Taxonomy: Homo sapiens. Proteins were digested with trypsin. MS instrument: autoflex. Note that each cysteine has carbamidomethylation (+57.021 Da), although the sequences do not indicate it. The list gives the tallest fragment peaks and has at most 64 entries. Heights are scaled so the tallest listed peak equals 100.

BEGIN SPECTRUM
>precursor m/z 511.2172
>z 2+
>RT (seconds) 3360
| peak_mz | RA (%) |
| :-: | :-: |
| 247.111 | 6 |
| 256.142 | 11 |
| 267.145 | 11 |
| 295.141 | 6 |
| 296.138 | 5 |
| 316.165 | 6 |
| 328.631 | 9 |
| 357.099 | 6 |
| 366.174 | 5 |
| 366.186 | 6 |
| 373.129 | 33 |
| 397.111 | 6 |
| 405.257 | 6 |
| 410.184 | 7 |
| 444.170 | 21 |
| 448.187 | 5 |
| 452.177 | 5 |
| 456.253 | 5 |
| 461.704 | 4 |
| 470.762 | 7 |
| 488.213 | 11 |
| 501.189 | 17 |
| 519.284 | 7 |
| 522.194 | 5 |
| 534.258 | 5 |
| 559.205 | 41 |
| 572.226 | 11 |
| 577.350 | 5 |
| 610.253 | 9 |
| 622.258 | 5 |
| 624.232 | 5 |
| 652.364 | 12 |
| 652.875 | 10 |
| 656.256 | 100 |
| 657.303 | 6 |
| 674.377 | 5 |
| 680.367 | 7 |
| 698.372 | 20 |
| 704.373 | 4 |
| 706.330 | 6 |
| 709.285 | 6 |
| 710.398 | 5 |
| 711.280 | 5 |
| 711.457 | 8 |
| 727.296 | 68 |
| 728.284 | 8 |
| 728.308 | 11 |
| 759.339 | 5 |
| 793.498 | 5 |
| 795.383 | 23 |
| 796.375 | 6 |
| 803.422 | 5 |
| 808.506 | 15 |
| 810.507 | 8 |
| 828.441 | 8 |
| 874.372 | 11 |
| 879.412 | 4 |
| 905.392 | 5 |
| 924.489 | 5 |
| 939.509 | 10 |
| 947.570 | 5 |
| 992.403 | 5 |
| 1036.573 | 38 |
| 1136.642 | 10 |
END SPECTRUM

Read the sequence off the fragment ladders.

Precursor m/z 511.2172, charge 2+, neutral mass 1020.420 Da.

The y series goes from the C-terminus, and its starting value is water plus a proton (19.018):
y? 373.129: +354.111 = an unassigned stretch
y? 559.205: +186.076 = W
y? 656.256: +97.051 = P
y? 727.296: +71.040 = A
y? 874.372: +147.076 = F
Delta (MH+ - last y): 147.06 = F

Here is the b series, read from the N-terminus and starting from a proton (1.007):
b2 295.141: +294.134 = a mass that would fit F + F
b3 366.186: +71.045 = A

What the steps support is FFAPW<354.111>; they leave the rest open.

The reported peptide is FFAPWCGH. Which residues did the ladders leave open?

C[Carbamidomethyl]GH weighs 354.111, for the gap of 354.111.
Calculated mass 1020.428 Da; observed 1020.420 Da.

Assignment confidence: 98%
Fragment assignments:
  267.145 a2
  295.141 b2
  316.165 int FAP
  328.631 y5²⁺
  366.186 b3
  373.129 y3
  444.170 int PWC
  501.189 int PWCG
  559.205 y4
  656.256 y5
  727.296 y6
  874.372 y7